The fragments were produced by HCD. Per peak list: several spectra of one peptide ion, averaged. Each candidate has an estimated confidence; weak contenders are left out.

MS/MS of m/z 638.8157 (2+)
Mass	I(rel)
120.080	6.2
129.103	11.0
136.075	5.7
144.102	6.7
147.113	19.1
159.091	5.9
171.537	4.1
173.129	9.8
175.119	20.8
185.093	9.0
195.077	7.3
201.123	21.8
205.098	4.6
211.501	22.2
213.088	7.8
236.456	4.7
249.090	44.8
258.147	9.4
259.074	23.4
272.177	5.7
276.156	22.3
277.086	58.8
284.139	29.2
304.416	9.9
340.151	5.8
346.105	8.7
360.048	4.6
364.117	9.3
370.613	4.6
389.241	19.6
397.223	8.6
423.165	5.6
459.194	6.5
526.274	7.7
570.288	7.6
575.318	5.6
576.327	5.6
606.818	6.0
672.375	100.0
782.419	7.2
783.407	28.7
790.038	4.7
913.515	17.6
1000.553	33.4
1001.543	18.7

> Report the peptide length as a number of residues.
10 residues.

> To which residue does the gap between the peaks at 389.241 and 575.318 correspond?
The difference is 186.077, which corresponds to tryptophan (W), residue mass 186.079.

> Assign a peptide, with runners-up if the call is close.
M[Oxidation]ESIQPWIEK [near certain, 99%]

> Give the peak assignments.
147.11 = y1 +K | 276.16 = y2 +E | 389.24 = y3 +I | 575.32 = y4 +W | 672.38 = y5 +P | 913.52 = y7 +IQ | 1000.55 = y8 +S | 277.09 = b2 +M[Oxidation]E | 364.12 = b3 +S | 129.10 = y1-H2O | 258.15 = y2-H2O | 782.42 = y6-H2O | 783.41 = y6-NH3 | 213.09 = b2-CH4SO | 259.07 = b2-H2O | 346.11 = b3-H2O | 459.19 = b4-H2O | 249.09 = a2 | 606.82 = p-CH4SO++ | 173.13 = int(SI-CO) | 201.12 = int(SI) | 284.14 = int(PW) | 397.22 = int(PWI) | 526.27 = int(PWIE) | 159.09 = imm(W) | 1001.54 = y8 isotope

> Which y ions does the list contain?
y1, y2, y3, y4, y5, y7 and y8.

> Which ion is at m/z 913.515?
The ion y7 accounts for m/z 913.515: the last 7 residues (IQPWIEK), charge 1+.

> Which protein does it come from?
Type IV methyl-directed restriction enzyme EcoKMcrB subunit (mcrB, P15005), residues 1 to 10.

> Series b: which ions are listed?
b2 and b3.